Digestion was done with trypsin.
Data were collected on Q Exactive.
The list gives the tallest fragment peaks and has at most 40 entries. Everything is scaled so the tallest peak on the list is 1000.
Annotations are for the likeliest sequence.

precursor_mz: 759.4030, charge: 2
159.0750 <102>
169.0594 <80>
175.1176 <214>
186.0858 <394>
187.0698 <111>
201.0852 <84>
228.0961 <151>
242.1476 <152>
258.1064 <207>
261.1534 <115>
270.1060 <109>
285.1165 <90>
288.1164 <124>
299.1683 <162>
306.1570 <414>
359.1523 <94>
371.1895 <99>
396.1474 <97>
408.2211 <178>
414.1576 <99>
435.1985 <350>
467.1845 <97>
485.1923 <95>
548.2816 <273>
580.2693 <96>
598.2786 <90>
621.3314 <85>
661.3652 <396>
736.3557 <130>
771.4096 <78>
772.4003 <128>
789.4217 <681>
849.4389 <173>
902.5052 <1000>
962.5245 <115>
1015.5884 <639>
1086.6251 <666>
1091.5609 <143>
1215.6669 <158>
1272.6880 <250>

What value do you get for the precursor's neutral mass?
1516.791 Da, obtained as 2 × (m/z − 1.00728).

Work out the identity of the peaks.
ion	m/z
y1	175.12
y2	306.16
y3	435.20
y4	548.28
y5	661.37
y6	789.42
y7	902.51
y8	1015.59
y9	1086.63
y10	1215.67
y11	1272.69
y6-H2O	771.41
y6-NH3	772.40
b3-H2O	228.10
b4-H2O	285.12
b5-H2O	414.16
b6-H2O	485.19
b7-H2O	598.28
int. TG	159.08
int. GE-H2O	169.06
int. GE	187.07
int. EA	201.09
int. LQ	242.15
int. GEA	258.11
int. TGE-H2O	270.11
int. TGE	288.12
int. TGEA	359.15
int. GEAL	371.19

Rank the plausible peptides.
1) GSTGEALLQLLEMR 0.99